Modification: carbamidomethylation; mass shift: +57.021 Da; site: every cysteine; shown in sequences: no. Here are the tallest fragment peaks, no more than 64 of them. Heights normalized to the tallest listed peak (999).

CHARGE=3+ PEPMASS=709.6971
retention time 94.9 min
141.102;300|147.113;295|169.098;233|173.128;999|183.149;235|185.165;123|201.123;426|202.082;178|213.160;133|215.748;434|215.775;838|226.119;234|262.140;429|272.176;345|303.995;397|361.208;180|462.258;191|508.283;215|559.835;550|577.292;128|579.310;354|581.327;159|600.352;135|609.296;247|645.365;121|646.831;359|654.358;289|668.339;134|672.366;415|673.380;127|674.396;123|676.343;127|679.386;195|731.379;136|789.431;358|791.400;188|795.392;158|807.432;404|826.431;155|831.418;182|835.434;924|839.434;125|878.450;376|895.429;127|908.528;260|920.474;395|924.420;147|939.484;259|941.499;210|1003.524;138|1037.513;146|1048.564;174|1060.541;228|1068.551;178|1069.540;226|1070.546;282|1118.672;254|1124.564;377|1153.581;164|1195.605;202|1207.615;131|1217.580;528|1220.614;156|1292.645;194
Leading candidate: VRTDVTYPAGFMDVISIDK, probability 0.99
Elemental formula: C95H151N23O30S; Calculated monoisotopic mass: 2126.0718 Da; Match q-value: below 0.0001; Protein match: 40S ribosomal protein S4 (RPS4Y1, A2VE06); Location: 76-94; Taxon: Bos taurus; Neutral mass: 2126.069 Da
Ion assignments: 147.113 (y1), 226.119 (int(PAG)), 262.140 (y2), 462.258 (y4), 646.831 (y12(2+)), 654.358 (b6-H2O), 672.366 (b6), 789.431 (y7), 807.432 (a7), 835.434 (b7), 920.474 (y8), 1003.524 (b9), 1060.541 (b10), 1124.564 (y10), 1195.605 (y11), 1207.615 (b11), 1292.645 (y12)

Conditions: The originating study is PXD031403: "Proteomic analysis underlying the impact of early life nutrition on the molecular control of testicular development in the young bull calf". The sample is from Bos taurus. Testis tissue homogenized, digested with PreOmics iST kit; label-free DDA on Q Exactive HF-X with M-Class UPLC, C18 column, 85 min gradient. Conditions of this sample: material: testes parenchyma. Digestion was done with trypsin. MS2 fragmentation method: HCD.